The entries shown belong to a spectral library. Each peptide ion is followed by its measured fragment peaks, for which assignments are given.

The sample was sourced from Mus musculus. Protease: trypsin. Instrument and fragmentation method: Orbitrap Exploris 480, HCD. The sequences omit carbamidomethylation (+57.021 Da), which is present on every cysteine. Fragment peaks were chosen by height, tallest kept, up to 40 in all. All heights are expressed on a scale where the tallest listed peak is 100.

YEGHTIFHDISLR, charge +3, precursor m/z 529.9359
110.071 68 (Imm-H)
120.081 13 (Imm-F)
129.102 18
136.076 100 (Imm-Y)
167.093 15 (internal-GH-CO)
175.119 12 (y1)
195.088 36 (internal-GH)
228.135 22
239.114 56 (internal-HT)
265.118 35 (a2)
291.167 19
293.113 12 (b2)
321.664 14
350.176 14
352.200 15 (internal-HTI)
370.707 16 (y6^2+)
406.717 12
466.240 18
488.320 24 (y4)
496.617 16
505.262 14
551.318 17
579.325 46
603.346 41 (y5)
619.838 12 (y10^2+)
639.342 12 (y11-H2O^2+)
642.320 16
648.346 28 (y11^2+)
678.393 31
699.342 59
703.861 11 (y12-H2O^2+)
712.870 17 (y12^2+)
740.406 20 (y6)
777.464 19
812.426 42
887.474 23 (y7)
911.494 38
1000.560 13 (y8)
1010.564 18
1101.605 15 (y9)
Estimated probability: 99%

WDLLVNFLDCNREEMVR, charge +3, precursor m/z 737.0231
120.081 6 (Imm-F)
130.065 17
132.081 7
159.092 41 (Imm-W)
170.060 16
175.119 10 (y1)
198.128 3
199.180 4 (internal-LL-CO)
202.086 6
227.176 4 (internal-LL)
274.119 4 (a2)
285.087 23
302.114 49 (b2)
342.202 4 (internal-DLL)
370.175 8
398.171 10
405.227 3 (y3)
415.197 27 (b3)
483.262 4
500.288 3 (a4)
511.257 4
528.280 4 (b4)
547.247 16 (y8^2+)
604.765 9 (y9^2+)
661.302 11 (y10^2+)
728.367 3
731.349 14 (parent-NH3^3+)
734.838 16 (y11^2+)
783.351 6 (y12-NH3^2+)
791.858 73 (y12^2+)
832.882 3 (y13-NH3^2+)
833.380 4 (y13-NH3^2+ M+1)
841.393 100 (y13^2+)
846.881 5
897.937 62 (y14^2+)
945.970 3 (y15-NH3^2+)
954.477 58 (y15^2+)
1003.981 5
1011.992 48 (y16^2+)
1039.488 5
Estimated probability: 99%